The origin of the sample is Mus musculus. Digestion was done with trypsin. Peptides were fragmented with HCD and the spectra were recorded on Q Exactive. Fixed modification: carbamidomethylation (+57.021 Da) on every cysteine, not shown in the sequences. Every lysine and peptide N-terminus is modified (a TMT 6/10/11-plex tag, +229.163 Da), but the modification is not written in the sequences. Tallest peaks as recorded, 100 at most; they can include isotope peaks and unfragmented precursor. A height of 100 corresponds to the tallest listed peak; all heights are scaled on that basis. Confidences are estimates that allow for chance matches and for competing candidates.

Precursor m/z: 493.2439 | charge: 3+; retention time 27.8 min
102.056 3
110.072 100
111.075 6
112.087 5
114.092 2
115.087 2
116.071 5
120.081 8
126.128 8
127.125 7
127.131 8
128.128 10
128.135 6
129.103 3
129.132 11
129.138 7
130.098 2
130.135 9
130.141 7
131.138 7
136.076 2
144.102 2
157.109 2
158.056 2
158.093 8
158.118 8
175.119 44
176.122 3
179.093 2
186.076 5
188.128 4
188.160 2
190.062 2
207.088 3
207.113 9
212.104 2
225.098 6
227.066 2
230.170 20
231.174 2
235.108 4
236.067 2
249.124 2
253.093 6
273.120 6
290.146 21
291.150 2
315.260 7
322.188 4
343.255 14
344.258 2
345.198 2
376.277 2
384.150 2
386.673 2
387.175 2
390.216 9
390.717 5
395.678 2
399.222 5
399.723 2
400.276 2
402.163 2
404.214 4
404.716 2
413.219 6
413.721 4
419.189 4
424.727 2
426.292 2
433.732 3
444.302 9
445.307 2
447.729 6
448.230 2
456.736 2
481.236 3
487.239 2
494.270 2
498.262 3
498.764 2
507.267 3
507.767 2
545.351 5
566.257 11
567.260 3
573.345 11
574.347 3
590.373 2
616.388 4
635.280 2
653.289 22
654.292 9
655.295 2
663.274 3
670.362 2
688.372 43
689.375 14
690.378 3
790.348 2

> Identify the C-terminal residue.
Arginine, written R.

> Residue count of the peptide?
Peptide length = 10 residues.

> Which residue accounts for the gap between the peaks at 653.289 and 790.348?
The gap comes to 137.059. The residue that fits is histidine (H), residue mass 137.059.

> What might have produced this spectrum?
LTEDHSFEDR [99%]

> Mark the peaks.
E immonium 102.06 | H immonium 110.07 | H immonium isotope 111.08 | R-NH3 immonium 112.09 | F immonium 120.08 | tag reporter 126.13 | tag reporter 127.13 | tag reporter 127.13 | tag reporter 128.13 | tag reporter 128.14 | tag reporter 129.13 | tag reporter 129.14 | tag reporter 130.14 | tag reporter 130.14 | tag reporter 131.14 | y1-H2O 157.11 | y1-NH3 158.09 | y1 175.12 | y1 isotope 176.12 | HS-H2O internal 207.09 | SF-CO internal 207.11 | HS internal 225.10 | cleaved tag 230.17 | cleaved tag isotope 231.17 | SF internal 235.11 | DH internal 253.09 | y2-NH3 273.12 | y2 290.15 | y2 isotope 291.15 | a1 315.26 | b1 343.26 | b1 isotope 344.26 | y6-H2O 2+ 386.67 | y6-H2O 2+ isotope 387.18 | y6 2+ 395.68 | y3-NH3 402.16 | b5-H2O 2+ 404.21 | b5-H2O 2+ isotope 404.72 | b5 2+ 413.22 | b5 2+ isotope 413.72 | y3 419.19 | b2-H2O 426.29 | b2 444.30 | b2 isotope 445.31 | b6-H2O 2+ 447.73 | b6-H2O 2+ isotope 448.23 | b6 2+ 456.74 | parent-H2O 3+ 487.24 | a3 545.35 | y4 566.26 | y4 isotope 567.26 | b3 573.35 | b3 isotope 574.35 | y5-H2O 635.28 | y5 653.29 | y5 isotope 654.29 | y5 2nd isotope 655.30 | b4-H2O 670.36 | b4 688.37 | b4 isotope 689.38 | b4 2nd isotope 690.38 | y6 790.35

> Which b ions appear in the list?
b1, b2, b3, b4, b5 and b6.

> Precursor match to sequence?
The error is +3.4 ppm relative to the theoretical m/z of 493.2422.

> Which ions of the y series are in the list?
y1, y2, y3, y4, y5 and y6.